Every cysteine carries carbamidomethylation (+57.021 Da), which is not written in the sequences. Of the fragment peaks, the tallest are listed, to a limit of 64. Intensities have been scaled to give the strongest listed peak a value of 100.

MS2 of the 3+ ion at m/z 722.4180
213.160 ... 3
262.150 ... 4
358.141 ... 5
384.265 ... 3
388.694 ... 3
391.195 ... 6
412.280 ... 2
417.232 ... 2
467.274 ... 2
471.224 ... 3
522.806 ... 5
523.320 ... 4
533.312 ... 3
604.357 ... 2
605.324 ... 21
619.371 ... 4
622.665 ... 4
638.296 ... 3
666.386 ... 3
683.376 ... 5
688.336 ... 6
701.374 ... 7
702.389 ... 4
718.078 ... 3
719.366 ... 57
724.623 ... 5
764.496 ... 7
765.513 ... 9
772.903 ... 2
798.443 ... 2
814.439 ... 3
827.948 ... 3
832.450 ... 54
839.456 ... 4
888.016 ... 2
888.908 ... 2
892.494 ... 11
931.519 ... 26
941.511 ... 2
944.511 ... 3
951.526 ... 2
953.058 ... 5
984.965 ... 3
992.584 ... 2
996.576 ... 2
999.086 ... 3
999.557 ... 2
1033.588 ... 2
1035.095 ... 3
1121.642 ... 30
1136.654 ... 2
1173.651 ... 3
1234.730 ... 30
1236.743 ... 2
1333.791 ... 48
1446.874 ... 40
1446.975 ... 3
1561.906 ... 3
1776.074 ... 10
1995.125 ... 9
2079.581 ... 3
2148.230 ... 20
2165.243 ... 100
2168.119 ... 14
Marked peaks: 262.150 -> y2+ +SR, 391.195 -> y3+ +E, 605.324 -> y4+ +K(hib), 719.366 -> y5+ +N, 832.450 -> y6+ +L, 931.519 -> y7+ +V, 522.806 -> y8++ +I, 1173.651 -> y9+ +E, 701.374 -> y11++ +PM, 827.948 -> y14++ +PGV, 1995.125 -> y17+ +IVK, 1033.588 -> y18++ +A, 764.496 -> b8+, 992.584 -> b10+ +PM, 1121.642 -> b11+ +E, 1234.730 -> b12+ +I, 1333.791 -> b13+ +V, 1446.874 -> b14+ +L, 888.016 -> b16++ +NK(hib), 814.439 -> y6-H2O+, 2165.243 -> precursor+, 213.160 -> internal IV, 358.141 -> internal PME, 471.224 -> internal PMEI, 683.376 -> internal PMEIVL
Call: VAIVKPGVPMEIVLNK(hib)ESR
Estimated confidence: fairly high
Theoretical neutral mass: 2164.2290 Da
Explained intensity: 74%
Cleavages seen: 12 of 18
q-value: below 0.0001
Source protein: Hypoxia up-regulated protein 1 (Hyou1, Q9JKR6)
Species: Mus musculus
Measured neutral mass: 2164.232 Da

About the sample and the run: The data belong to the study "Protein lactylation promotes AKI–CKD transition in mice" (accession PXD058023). The sample was prepared from Mus musculus. Conditions of this sample: material: kidney. The peptides come from proteins digested with trypsin. The peptides were measured on timsTOF Pro. Processing: isotope clusters collapsed and converted to charge 1; other peaks left as measured.